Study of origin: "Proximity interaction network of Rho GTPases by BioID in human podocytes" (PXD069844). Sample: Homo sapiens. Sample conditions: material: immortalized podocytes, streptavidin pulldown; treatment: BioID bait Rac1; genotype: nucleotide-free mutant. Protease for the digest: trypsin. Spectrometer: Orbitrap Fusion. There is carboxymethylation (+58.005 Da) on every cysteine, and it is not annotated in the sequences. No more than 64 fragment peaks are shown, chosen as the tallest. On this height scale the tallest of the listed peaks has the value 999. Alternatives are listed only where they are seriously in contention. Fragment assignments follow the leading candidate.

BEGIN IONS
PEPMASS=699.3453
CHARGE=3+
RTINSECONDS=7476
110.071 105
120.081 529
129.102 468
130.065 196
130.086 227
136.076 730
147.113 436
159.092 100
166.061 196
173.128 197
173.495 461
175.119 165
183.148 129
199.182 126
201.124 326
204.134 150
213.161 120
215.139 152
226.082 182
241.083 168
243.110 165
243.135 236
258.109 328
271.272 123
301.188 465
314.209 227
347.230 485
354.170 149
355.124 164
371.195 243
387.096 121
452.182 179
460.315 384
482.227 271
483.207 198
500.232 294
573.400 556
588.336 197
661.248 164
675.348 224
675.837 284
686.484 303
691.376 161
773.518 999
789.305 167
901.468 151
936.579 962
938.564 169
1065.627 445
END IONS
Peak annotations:
147.113 → y1 +K
347.230 → y3 +SI
460.315 → y4 +L
573.400 → y5 +L
686.484 → y6 +L
773.518 → y7 +S
936.579 → y8 +Y
1065.627 → y9 +E
258.109 → b2 +QE
371.195 → b3 +I
500.232 → b4 +E
661.248 → b5 +C
789.305 → b6 +Q
129.102 → y1-H2O
130.086 → y1-NH3
588.336 → y10-H2O++
241.083 → b2-NH3
354.170 → b3-NH3
482.227 → b4-H2O
483.207 → b4-NH3
173.128 → int. SL-CO
201.124 → int. SL
215.139 → int. EI-CO
243.110 → int. QN
243.135 → int. EI
314.209 → int. SLL
136.076 → imm Y
Possible sequences: {"QEIECQNQEYSLLLSIK": "99%"}
Modifications: only the fixed ones
Formula: C90H146N22O33S
Cleavages seen: 13 of 16
Protein match: Keratin, type I cytoskeletal 9 (KRT9, P35527)
Location: 428-444
Species: Homo sapiens
Observed mass: 2095.014 Da
Order taken from the database: Q1-E2, N7-Q8, S15-I16